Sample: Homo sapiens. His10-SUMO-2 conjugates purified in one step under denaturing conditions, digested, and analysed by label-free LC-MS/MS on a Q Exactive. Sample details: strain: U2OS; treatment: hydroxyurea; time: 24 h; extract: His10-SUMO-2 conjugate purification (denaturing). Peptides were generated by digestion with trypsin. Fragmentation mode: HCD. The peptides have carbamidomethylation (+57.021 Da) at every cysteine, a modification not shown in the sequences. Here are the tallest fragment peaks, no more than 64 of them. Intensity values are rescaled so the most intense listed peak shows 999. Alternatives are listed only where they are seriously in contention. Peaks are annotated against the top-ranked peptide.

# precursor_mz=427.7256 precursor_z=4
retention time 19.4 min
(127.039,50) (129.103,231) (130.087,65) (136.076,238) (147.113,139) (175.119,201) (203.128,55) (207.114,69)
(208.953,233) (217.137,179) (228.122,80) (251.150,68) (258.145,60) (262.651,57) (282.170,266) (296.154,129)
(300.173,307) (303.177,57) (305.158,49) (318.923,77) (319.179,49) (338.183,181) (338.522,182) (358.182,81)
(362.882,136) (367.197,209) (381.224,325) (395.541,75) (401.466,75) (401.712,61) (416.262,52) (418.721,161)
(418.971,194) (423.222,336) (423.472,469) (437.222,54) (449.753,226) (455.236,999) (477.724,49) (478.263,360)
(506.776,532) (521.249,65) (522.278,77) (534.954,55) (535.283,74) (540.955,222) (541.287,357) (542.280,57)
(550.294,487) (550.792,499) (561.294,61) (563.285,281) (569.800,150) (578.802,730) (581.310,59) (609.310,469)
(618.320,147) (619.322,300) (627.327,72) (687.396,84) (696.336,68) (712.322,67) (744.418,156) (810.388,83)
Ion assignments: 175.119 -> y1 | 338.183 -> y2 | 203.128 -> y4^3+ | 381.224 -> y6^2+ | 449.753 -> y7^2+ | 300.173 -> y7^3+ | 478.263 -> y8^2+ | 319.179 -> y8^3+ | 506.776 -> y9^2+ | 550.294 -> y10^2+ | 367.197 -> y10^3+ | 578.802 -> y11^2+ | 627.327 -> y12^2+ | 540.955 -> y16^3+ | 455.236 -> b5 | 228.122 -> b5^2+ | 609.310 -> b7 | 305.158 -> b7^2+ | 696.336 -> b8 | 810.388 -> b10 | 687.396 -> y5-NH3 | 744.418 -> y6-NH3 | 541.287 -> y10-H2O^2+ | 569.800 -> y11-H2O^2+ | 618.320 -> y12-H2O^2+ | 437.222 -> b5-H2O | 296.154 -> b7-H2O^2+ | 423.222 -> parent-H2O^4+ | 423.472 -> parent-NH3^4+ | 522.278 -> int. PRGGPG | 136.076 -> imm Y | 550.792 -> y10^2+ 13C
ID: SPRGGPGSGGHGPLRYR
Estimated confidence: 99%
Other possibilities: none found
Mods: none
Formula: C72H114N28O21
Theoretical neutral mass: 1706.8713 Da
Mass error: +1.1 ppm
Matched intensity: 70%
Cleavages seen: 11 of 16
Protein: Zinc finger protein 687 (ZNF687, Q8N1G0)
Species: Homo sapiens
Residues the ladder does not order: P2-G5, G12-P13, L14-R15